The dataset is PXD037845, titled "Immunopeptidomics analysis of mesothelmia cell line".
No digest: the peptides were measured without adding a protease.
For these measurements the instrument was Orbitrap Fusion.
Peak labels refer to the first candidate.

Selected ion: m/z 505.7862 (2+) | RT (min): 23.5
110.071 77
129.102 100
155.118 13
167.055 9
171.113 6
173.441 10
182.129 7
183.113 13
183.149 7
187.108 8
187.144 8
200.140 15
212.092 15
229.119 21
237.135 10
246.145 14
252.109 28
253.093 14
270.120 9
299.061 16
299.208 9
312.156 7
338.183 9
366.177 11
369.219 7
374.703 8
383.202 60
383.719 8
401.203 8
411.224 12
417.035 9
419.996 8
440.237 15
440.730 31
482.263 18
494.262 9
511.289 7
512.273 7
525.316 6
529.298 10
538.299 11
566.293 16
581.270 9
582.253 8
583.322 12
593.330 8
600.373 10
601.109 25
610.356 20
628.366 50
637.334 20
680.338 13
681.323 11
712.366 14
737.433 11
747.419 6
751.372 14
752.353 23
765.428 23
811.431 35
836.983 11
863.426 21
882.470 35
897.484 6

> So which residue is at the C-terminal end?
Leucine or isoleucine, symbol L/I.

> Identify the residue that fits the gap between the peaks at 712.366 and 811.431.
The distance between the peaks is 99.065, which fits the residue mass of valine (V), 99.068.

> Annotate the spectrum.
* 246.145 = y2
* 383.202 = y3
* 583.322 = y5
* 712.366 = y6
* 811.431 = y7
* 882.470 = y8
* 200.140 = b2
* 299.208 = b3
* 529.298 = b5
* 628.366 = b6
* 765.428 = b7
* 440.237 = b8 2+
* 229.119 = y2-NH3
* 366.177 = y3-NH3
* 566.293 = y5-NH3
* 182.129 = b2-H2O
* 183.113 = b2-NH3
* 411.224 = b4-NH3
* 511.289 = b5-H2O
* 512.273 = b5-NH3
* 610.356 = b6-H2O
* 747.419 = b7-H2O
* 374.703 = b7-NH3 2+
* 600.373 = a6
* 737.433 = a7
* 171.113 = int AV
* 237.135 = int VH
* 252.109 = int HN
* 338.183 = int TVH
* 401.203 = int AVET
* 110.071 = imm. H

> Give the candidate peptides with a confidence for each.
KAVETVHNL (confidence 0.99)

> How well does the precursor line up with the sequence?
That is an error of +2.2 ppm, since the calculated m/z is 505.7851.

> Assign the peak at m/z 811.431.
At m/z 811.431: y7, corresponding to the last 7 residues (VETVHNL), charge 1+.

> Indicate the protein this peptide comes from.
Negative elongation factor C/D (NELFCD, Q8IXH7), residues 388 to 396.